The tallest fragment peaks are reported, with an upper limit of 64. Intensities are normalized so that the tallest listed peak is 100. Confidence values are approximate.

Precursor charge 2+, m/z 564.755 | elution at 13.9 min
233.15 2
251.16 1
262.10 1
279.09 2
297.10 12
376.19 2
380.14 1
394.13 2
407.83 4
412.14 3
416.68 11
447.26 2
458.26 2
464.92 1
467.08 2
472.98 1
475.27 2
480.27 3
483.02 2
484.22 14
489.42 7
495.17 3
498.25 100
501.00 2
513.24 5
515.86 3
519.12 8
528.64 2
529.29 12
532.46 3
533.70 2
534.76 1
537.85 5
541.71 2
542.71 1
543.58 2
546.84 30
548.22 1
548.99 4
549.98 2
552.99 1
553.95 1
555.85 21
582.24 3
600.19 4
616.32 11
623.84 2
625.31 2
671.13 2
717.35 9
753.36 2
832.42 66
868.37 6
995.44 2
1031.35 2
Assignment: [TMT6plex]-NNASTDYD (prob. 0.99)
Molecular formula: C43[13C]4H70N11[15N]O20 | Explained intensity: 38% | Taxon: Homo sapiens | Peptide ends: one end was not made by the enzyme | Order taken from the database: N1-A3
Interpreted peaks: {"279.09": "y2-H2O", "297.10": "y2", "412.14": "y3", "495.17": "y4-H2O", "513.24": "y4", "529.29": "b3", "555.85": "precursor-H2O++", "582.24": "y5-H2O", "600.19": "y5", "616.32": "b4", "717.35": "b5", "832.42": "b6", "995.44": "b7"}

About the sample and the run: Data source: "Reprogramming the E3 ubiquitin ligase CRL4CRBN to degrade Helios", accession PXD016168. Sample from Homo sapiens. Cleavage enzyme: trypsin. Instrument and fragmentation method: Orbitrap Fusion Lumos, CID. Fragment m/z values are accurate only to about 0.5.